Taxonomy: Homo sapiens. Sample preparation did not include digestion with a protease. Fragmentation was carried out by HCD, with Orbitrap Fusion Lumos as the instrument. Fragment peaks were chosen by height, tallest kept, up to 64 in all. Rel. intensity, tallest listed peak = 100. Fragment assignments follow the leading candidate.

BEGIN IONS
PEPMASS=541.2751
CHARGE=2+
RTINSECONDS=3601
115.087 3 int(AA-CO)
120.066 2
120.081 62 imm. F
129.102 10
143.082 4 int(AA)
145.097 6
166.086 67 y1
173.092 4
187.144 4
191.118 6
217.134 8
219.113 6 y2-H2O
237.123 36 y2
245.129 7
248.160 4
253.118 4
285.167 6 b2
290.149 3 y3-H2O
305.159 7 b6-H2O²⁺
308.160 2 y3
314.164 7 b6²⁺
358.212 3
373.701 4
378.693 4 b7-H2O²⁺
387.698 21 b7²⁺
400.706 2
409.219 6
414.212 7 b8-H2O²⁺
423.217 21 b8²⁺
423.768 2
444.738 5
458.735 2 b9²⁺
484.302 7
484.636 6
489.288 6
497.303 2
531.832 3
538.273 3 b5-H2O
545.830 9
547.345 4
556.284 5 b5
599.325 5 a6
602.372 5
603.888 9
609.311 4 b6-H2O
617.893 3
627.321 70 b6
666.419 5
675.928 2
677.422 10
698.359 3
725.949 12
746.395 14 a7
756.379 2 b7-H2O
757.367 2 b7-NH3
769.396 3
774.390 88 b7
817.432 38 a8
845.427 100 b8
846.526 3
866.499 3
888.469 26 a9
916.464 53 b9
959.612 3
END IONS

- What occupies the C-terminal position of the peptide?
  That is phenylalanine (F).

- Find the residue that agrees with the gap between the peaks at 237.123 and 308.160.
  Taking the difference yields 71.037, in agreement with alanine (A), residue mass 71.037.

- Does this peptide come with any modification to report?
  None to report.

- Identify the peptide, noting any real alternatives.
  RQPSSAFAAF
Reliability: 0.99

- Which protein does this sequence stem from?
  Complement C3 (C3, P01024), residues 1060 to 1069.

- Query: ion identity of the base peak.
  The ion b8 gives the peak at m/z 845.427; it corresponds to the first 8 residues (RQPSSAFA), charge 1+.